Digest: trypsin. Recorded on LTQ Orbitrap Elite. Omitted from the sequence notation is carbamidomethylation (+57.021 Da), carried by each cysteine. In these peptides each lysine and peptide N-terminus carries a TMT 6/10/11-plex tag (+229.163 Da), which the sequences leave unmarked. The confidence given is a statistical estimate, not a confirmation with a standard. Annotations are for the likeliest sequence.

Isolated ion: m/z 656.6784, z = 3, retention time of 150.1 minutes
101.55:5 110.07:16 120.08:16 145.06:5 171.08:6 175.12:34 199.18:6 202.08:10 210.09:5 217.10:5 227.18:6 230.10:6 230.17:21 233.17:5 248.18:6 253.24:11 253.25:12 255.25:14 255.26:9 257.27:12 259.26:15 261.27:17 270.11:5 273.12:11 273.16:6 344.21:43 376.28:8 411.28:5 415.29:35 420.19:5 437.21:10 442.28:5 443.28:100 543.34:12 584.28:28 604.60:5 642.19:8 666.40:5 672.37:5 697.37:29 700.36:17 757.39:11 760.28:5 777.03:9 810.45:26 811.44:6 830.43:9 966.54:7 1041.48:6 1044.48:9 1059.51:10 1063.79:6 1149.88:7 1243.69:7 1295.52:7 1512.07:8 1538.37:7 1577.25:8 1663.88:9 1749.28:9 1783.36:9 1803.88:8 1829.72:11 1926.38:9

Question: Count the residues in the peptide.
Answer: Peptide length = 16 residues.

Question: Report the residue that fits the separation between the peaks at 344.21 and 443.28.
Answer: Gap: 99.07 | Match: valine (V) | Residue mass: 99.07

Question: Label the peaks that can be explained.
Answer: 443.28 (b2); 344.21 (b1); 415.29 (a2); 175.12 (y1); 697.37 (y5); 584.28 (y4); 810.45 (y6); 230.17 (tag ion); 700.36 (b4); 120.08 (immonium F); 757.39 (b5); 273.12 (y2-NH3); 202.08 (int. SGG); 1059.51 (b9); 437.21 (y3); 966.54 (y8); 199.18 (int. II-CO); 227.18 (int. II); 672.37 (a4); 145.06 (int. SG); 420.19 (y3-NH3)

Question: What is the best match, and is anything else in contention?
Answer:
1. NVPCGTSGGVIIFFDR - 0.99

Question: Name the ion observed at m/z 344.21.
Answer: m/z 344.21 is b1: the first residue (N), charge 1+.

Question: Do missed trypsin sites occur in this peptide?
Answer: None present.

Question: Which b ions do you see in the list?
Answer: b1, b2, b4, b5 and b9.